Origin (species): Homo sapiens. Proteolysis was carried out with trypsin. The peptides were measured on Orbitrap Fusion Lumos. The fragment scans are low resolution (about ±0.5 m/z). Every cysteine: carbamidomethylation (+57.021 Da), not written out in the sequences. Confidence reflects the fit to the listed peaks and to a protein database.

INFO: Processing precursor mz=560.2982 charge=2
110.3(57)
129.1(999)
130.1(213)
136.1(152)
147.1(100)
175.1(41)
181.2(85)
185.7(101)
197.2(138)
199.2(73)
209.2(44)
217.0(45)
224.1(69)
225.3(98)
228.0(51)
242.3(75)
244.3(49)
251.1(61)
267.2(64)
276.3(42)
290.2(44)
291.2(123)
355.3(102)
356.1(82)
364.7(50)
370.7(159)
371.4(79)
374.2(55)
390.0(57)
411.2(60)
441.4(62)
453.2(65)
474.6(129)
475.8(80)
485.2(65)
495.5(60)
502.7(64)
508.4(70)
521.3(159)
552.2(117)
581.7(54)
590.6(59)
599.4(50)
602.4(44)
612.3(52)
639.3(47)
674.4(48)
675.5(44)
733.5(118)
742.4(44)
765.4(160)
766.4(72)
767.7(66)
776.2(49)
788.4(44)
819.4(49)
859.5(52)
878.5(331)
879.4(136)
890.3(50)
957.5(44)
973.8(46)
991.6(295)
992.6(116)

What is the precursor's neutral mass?
1118.582 Da, where the mass equals 2 times (m/z − 1.00728).

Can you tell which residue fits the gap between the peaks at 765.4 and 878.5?
That is a gap of 113.1, so it matches leucine or isoleucine (L/I) (residue mass 113.1).

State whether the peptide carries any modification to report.
No, nothing to report.

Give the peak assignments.
- 147.1: y1
- 291.2: y3
- 521.3: y5
- 765.4: y7
- 878.5: y8
- 991.6: y9
- 242.3: b2
- 355.3: b3
- 599.4: b5
- 129.1: y1-H2O
- 225.3: b2-NH3
- 766.4: y7 isotope
- 879.4: y8 isotope
- 992.6: y9 isotope

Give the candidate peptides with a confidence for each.
KLLEDTESGK
Probability: 0.99

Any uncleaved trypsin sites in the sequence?
1 found, after K1.